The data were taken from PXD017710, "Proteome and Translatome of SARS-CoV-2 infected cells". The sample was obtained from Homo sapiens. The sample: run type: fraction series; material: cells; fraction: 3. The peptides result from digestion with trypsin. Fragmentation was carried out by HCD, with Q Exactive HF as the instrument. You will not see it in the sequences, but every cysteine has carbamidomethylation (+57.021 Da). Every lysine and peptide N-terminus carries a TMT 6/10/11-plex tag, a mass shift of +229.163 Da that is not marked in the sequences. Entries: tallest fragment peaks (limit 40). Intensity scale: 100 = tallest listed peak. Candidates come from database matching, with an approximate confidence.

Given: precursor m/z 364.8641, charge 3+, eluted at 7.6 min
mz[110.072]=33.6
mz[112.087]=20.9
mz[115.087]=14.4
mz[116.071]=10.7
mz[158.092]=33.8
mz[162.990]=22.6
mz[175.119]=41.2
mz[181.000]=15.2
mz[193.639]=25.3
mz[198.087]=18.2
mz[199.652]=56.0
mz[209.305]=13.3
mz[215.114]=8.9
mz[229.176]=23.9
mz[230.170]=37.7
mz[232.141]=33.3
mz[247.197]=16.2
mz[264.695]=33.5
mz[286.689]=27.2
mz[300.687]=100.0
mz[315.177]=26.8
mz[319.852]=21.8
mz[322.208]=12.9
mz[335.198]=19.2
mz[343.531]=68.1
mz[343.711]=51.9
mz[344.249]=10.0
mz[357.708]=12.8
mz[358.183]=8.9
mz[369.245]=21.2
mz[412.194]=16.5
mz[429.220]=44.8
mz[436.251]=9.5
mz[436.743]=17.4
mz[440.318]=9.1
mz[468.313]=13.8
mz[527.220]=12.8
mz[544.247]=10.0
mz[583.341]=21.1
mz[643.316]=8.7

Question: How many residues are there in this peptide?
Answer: It contains 7 residues.

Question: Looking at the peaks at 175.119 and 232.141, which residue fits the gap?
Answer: The step is 57.022; glycine (G) has residue mass 57.021 and matches it.

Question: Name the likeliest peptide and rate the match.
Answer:
  RVDNM[Oxidation]GR (99%)

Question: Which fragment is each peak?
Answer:
y1: 175.119
y2: 232.141
b1++: 193.639
b3++: 300.687
b4++: 357.708
y1-NH3: 158.092
y2-NH3: 215.114
y3-CH4SO: 315.177
y4-CH4SO: 429.220
y5-CH4SO: 544.247
y6-CH4SO: 643.316
b2-NH3: 468.313
b3-NH3: 583.341
p-CH4SO+++: 343.531
immonium R-NH3: 112.087
intact tag: 230.170

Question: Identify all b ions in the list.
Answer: b1, b3 and b4.